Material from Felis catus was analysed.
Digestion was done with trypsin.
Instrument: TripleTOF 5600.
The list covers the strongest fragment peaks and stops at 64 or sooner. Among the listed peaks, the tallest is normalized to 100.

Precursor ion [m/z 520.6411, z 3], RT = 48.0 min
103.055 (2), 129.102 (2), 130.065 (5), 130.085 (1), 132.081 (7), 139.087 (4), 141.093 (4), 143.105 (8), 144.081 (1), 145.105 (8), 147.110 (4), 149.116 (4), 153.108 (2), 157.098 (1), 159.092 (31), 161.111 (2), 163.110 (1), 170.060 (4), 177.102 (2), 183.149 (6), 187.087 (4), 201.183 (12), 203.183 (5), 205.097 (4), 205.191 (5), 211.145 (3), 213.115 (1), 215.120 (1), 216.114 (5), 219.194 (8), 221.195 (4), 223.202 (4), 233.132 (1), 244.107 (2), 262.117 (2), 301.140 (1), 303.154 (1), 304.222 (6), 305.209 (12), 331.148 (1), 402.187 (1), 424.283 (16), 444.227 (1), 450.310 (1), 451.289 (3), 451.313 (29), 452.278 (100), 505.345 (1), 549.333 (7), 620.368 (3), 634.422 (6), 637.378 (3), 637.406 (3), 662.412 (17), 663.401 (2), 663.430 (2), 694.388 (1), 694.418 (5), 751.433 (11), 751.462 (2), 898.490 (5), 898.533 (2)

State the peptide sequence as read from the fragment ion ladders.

Precursor at m/z 520.6411 and 3+, hence neutral mass 1558.901 Da.

With water plus a proton (19.018) as the starting point, the y ladder from the C-terminus reads:
y1 451.313: +432.295 = K(+304.21)
y2 637.406: +186.093 = W
y3 694.418: +57.012 = G
y4 751.433: +57.015 = G
y5 898.490: +147.057 = F
Remainder from the last y ion to MH+: 661.42 = an open gap

b ions read from the N-terminal end; the starting point is a proton (1.007):
b1 452.278: +451.271 = F with the terminal +304.21
b2 549.333: +97.055 = P
b3 662.412: +113.079 = L/I

The sequence assigned to this spectrum is [iTRAQ8plex]-FPLFGGWK[iTRAQ8plex], and its computed mass is 1558.912 Da. The masses do not tell L from I, so that choice is not read from the ladders.

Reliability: firm, 99%
Matched peaks: 451.31 is y1 | 637.41 is y2 | 694.42 is y3 | 751.43 is y4 | 898.49 is y5 | 452.28 is b1 | 549.33 is b2 | 662.41 is b3 | 620.37 is y2-NH3 | 424.28 is a1 | 634.42 is a3 | 177.10 is FG-CO internal | 183.15 is PL-CO internal | 205.10 is FG internal | 211.15 is PL internal | 216.11 is GW-CO internal | 244.11 is GW internal | 262.12 is FGG internal | 159.09 is W immonium | 305.21 is intact tag